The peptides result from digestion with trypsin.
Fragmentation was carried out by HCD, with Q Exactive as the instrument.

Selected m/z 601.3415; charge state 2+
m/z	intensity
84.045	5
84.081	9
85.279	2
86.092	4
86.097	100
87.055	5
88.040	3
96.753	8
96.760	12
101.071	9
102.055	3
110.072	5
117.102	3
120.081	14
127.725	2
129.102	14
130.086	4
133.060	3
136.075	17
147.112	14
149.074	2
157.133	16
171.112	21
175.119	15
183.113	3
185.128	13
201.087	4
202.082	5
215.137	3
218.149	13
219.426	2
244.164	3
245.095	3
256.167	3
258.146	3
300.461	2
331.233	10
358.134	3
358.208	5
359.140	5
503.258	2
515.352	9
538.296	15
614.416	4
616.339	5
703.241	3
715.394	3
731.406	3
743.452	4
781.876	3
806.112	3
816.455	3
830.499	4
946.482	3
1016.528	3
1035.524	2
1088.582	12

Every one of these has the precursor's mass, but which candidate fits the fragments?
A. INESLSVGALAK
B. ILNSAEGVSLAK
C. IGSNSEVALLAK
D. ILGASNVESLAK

C, peptide IGSNSEVALLAK. Ion matches (b and y): 4 for A, 4 for B, 10 for C and 4 for D.

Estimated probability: 99%
Identified fragments:
y1	147.11
y2	218.15
y3	331.23
y5	515.35
y6	614.42
y7	743.45
y8	830.50
y11	1088.58
b2	171.11
b3	258.15
y1-H2O	129.10
y1-NH3	130.09
internal-AL-CO	157.13
internal-AL	185.13
internal-SN	202.08
immonium E-H2O	84.05
immonium K-NH3	84.08
immonium L/I	86.10
immonium N	87.06
immonium E	102.06